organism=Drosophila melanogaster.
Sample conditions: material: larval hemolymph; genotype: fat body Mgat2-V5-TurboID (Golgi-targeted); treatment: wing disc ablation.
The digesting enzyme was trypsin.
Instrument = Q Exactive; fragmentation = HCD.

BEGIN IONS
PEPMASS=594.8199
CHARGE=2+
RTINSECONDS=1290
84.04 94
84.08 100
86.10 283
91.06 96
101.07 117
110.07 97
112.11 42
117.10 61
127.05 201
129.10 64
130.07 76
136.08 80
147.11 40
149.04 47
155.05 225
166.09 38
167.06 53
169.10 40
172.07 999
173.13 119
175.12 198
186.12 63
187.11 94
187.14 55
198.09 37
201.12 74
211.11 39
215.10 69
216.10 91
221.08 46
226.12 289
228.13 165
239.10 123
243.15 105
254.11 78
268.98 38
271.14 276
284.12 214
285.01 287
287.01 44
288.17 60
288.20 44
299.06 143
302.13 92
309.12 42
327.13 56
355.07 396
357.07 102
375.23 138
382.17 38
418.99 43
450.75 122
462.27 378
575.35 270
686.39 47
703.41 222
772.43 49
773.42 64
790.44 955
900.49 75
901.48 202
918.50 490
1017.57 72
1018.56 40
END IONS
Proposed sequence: GNVQSQLSSLR, probability 99%
PTMs: none
Monoisotopic mass: 1187.6258 Da
Error: -0.5 ppm
Explained intensity: 64%
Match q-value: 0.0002
Precursor neutral mass: 1187.625 Da
Explained peaks: y1 175.12 | y2 288.20 | y3 375.23 | y4 462.27 | y5 575.35 | y6 703.41 | y7 790.44 | y8 918.50 | y9 1017.57 | b2 172.07 | b3 271.14 | y6-NH3 686.39 | y7-H2O 772.43 | y7-NH3 773.42 | y8-H2O 900.49 | y8-NH3 901.48 | y8-H2O^2 450.75 | b2-NH3 155.05 | b3-NH3 254.11 | b4-NH3 382.17 | a3 243.15 | int LS-CO 173.13 | int QS-H2O 198.09 | int LS 201.12 | int QS 216.10 | int VQ 228.13 | immonium Q-NH3 84.04 | immonium L/I 86.10 | immonium Q 101.07